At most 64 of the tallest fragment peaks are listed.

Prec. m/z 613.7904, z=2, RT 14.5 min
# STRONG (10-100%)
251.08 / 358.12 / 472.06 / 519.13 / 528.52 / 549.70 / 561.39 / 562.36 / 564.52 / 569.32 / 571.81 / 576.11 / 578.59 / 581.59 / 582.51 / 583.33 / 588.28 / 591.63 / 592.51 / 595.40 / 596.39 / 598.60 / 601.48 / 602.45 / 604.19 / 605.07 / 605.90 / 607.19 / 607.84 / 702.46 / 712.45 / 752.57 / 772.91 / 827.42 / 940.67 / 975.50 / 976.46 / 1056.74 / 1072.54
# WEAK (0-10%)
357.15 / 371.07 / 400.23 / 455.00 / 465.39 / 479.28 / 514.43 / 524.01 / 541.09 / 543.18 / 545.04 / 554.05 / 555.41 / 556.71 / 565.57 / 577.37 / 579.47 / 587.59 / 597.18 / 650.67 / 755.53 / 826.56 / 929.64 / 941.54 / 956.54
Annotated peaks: y5 at 598.60, y6 +N at 712.45, y7 +D at 827.42, y8 +I at 940.67, y9²⁺ +D at 528.52, b4 at 400.23, b10 at 1072.54, y4-H2O at 465.39, precursor-H2O²⁺ at 605.07, y8 M+1 at 941.54
Rank 1: NGDIDNDTVQK(+8)
Confidence: 99%
Molecular formula: C42[13C]6H79N13[15N]2O22
Calculated monoisotopic mass: 1225.5666 Da
Error: -0.3 ppm
Share of listed intensity explained: 23%
Bond coverage: 6 of 10
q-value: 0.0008
From protein: ATP-dependent 6-phosphofructokinase, platelet type (Pfkp, Q9WUA3)
Residues: 150-160
Protein's organism: Mus musculus

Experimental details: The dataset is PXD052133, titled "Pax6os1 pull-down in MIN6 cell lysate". This sample is of Mus musculus origin. Cleaved with trypsin. Acquisition details: instrument Orbitrap Fusion, fragmentation CID. Fragment tolerance: 0.5 m/z.